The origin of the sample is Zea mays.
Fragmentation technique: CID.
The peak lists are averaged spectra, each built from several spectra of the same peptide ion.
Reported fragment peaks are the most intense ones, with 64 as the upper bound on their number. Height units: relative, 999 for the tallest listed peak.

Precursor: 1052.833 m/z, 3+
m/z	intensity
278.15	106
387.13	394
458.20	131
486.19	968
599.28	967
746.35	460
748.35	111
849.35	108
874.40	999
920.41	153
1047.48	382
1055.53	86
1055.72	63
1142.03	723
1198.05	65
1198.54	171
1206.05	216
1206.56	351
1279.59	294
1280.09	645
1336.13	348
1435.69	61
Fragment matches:
278.15: y2 +MK
1142.03: y21++
1206.05: y22++ +Q
1279.59: y23++ +F
1336.13: y24++ +L
387.13: b3 +C[+57.0215]PE
486.19: b4 +V
599.28: b5 +L
746.35: b6 +F
874.40: b7 +Q
458.20: a4
1206.56: y22++ isotope
1280.09: y23++ isotope
Candidate: C[+57.0215]PEVLFQPSFIGMESAGIHEATYNSIMK
Posterior probability: 0.60